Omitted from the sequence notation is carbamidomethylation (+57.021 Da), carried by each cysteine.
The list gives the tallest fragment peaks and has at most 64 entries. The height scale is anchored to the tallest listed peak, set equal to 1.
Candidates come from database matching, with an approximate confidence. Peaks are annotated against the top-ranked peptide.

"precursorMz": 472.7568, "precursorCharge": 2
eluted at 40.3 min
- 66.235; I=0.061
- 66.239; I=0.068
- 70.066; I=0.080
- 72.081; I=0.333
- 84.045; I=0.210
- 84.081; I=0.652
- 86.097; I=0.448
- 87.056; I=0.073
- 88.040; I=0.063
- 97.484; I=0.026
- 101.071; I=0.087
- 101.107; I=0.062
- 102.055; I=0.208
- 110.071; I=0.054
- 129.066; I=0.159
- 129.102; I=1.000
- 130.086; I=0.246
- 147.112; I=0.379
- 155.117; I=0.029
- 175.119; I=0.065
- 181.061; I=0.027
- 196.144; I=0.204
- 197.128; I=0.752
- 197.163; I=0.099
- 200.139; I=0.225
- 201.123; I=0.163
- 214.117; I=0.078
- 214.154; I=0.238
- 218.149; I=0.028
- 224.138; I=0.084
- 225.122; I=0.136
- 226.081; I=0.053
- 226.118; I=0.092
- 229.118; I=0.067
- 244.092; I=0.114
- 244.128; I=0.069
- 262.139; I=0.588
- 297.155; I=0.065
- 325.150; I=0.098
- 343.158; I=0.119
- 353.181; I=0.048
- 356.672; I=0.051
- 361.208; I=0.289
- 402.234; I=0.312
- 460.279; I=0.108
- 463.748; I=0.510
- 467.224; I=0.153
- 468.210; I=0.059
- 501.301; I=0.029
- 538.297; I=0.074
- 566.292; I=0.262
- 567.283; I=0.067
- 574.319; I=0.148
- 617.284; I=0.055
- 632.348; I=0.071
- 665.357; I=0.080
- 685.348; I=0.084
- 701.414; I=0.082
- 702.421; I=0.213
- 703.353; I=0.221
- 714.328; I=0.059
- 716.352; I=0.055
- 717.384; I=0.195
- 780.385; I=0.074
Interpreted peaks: immonium V = 72.081 | immonium E-H2O = 84.045 | immonium K-NH3 = 84.081 | immonium L/I = 86.097 | immonium N = 87.056 | immonium D = 88.040 | a1 = 101.071 | immonium K = 101.107 | immonium E = 102.055 | y1-H2O = 129.102 | y1-NH3 = 130.086 | y1 = 147.112 | internal NV = 214.117 | a2 = 214.154 | b2-H2O = 224.138 | b2-NH3 = 225.122 | internal EN-H2O = 226.081 | internal EN = 244.092 | y2-H2O = 244.128 | y2 = 262.139 | internal ENV-H2O = 325.150 | internal ENV = 343.158 | b3-H2O = 353.181 | y3 = 361.208 | y4 = 460.279 | parent-H2O 2+ = 463.748 | b4-H2O = 467.224 | b4-NH3 = 468.210 | b5-H2O = 566.292 | y5 = 574.319 | b6-H2O = 665.357 | y6-H2O = 685.348 | b7-H2O = 780.385
Assignment: QIENVVDK
ID confidence: very high
Elemental formula: C40H69N11O15 | Mass error: +1.7 ppm | Source protein: Large subunit GTPase 1 homolog (Lsg1, Q3UM18) | Neutral mass: 943.499 Da | Order not fixed by the main ion series: Q1-E3

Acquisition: Derived from Mus musculus. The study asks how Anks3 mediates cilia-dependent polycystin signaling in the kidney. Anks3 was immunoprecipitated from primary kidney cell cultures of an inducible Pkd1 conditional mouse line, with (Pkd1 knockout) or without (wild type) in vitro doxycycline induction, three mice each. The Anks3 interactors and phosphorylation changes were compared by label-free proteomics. The sample: strain: Pkd1 flox/flox; Pax8rtTA; TetOCre; material: primary kidney cell culture; extract: anti-Anks3 immunoprecipitate, 75 kDa gel band. For digestion, trypsin was used. Instrument of acquisition: Q Exactive Plus.